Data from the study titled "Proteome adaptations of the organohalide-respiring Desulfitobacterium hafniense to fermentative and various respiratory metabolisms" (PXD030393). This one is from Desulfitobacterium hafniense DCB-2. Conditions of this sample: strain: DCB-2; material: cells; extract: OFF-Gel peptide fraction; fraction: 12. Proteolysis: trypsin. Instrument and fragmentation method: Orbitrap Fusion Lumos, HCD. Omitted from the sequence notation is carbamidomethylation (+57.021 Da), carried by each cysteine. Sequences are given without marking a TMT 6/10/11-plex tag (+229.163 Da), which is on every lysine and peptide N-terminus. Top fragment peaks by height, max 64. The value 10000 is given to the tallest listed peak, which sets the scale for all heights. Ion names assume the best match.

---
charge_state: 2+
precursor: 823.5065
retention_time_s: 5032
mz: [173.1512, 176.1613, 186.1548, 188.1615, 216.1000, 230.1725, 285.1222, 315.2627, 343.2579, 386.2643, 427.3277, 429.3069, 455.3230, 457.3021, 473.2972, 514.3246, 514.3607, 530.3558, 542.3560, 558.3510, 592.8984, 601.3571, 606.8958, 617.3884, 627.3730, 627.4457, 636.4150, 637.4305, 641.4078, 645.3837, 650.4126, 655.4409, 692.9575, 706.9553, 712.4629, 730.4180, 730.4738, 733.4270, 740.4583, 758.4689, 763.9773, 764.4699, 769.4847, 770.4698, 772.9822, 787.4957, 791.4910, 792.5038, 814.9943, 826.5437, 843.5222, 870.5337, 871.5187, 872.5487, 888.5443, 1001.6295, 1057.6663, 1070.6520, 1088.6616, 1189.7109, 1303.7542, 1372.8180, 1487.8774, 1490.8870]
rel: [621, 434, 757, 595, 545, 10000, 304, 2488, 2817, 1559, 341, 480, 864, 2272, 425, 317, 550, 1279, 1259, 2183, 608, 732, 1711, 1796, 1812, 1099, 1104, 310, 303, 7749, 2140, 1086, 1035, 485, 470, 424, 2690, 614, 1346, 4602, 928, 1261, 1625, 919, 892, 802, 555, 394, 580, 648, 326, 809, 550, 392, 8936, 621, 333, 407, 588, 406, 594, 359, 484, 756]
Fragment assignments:
* 216.1000 = y2-H2O
* 230.1725 = whole tag
* 315.2627 = a1
* 343.2579 = b1
* 427.3277 = internal PK-CO
* 429.3069 = a2
* 455.3230 = internal PK
* 457.3021 = b2
* 530.3558 = a3
* 542.3560 = internal PKS
* 558.3510 = b3
* 606.8958 = b7²⁺
* 617.3884 = a4
* 627.3730 = b4-H2O
* 641.4078 = b8-H2O²⁺
* 645.3837 = b4
* 650.4126 = b8²⁺
* 655.4409 = internal SIPK
* 706.9553 = b9²⁺
* 730.4738 = a5
* 740.4583 = b5-H2O
* 758.4689 = b5
* 763.9773 = b10²⁺
* 769.4847 = internal PKSIN
* 791.4910 = y5
* 814.9943 = parent-NH3²⁺
* 870.5337 = y6-H2O
* 871.5187 = y6-NH3
* 888.5443 = y6
* 1001.6295 = y7
* 1070.6520 = y8-H2O
* 1088.6616 = y8
* 1189.7109 = y9
* 1303.7542 = y10
First choice: LNTSIPKSINT (99%)
Mods: only the fixed ones; Chemical formula: C67[13C]8H130N16[15N]2O22; Calculated mass: 1644.9816 Da; Precursor mass error: +10.2 ppm; Cleavages seen: 10 of 10; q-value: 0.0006; Protein: L-lactate permease (Dhaf_3391, B8G2Q9); Measured neutral mass: 1644.998 Da; Order not shown by the fragments: none